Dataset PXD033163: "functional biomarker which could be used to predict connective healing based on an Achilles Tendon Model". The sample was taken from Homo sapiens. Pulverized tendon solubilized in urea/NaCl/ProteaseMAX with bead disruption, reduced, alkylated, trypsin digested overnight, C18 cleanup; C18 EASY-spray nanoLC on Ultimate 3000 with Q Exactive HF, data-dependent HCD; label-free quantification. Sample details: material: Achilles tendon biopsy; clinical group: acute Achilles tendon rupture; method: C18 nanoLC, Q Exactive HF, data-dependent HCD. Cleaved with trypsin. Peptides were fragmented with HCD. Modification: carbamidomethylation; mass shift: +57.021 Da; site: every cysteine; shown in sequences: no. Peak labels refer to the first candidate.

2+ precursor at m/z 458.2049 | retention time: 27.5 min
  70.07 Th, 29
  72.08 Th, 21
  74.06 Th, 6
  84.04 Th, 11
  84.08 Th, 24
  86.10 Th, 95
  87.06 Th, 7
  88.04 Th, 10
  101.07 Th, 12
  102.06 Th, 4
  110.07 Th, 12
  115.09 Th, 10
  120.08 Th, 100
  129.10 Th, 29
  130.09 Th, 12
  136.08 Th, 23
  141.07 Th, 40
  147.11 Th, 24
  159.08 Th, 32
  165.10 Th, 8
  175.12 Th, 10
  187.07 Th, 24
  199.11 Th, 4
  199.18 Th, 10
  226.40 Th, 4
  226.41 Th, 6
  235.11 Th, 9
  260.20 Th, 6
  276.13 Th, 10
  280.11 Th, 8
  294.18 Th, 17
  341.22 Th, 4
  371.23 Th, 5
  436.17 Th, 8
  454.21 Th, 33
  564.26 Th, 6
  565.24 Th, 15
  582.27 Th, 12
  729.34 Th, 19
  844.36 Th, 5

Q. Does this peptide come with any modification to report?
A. Negative.

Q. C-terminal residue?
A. Residue: lysine (K).

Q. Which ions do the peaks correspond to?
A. 147.11: y(1), 294.18: y(2), 454.21: y(3), 582.27: y(4), 729.34: y(5), 844.36: y(6), 187.07: b(2), 129.10: y(1)-H2O, 130.09: y(1)-NH3, 564.26: y(4)-H2O, 565.24: y(4)-NH3, 159.08: a(2), 276.13: int FQ, 436.17: int FQC, 84.04: imm(Q-NH3), 84.08: imm(K-NH3), 88.04: imm(D), 101.07: imm(Q), 120.08: imm(F)

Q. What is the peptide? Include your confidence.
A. ADFQCFK
ID confidence: confident, 99%
Also possible: n/a

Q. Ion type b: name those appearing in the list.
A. b2.

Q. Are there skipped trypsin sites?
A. No.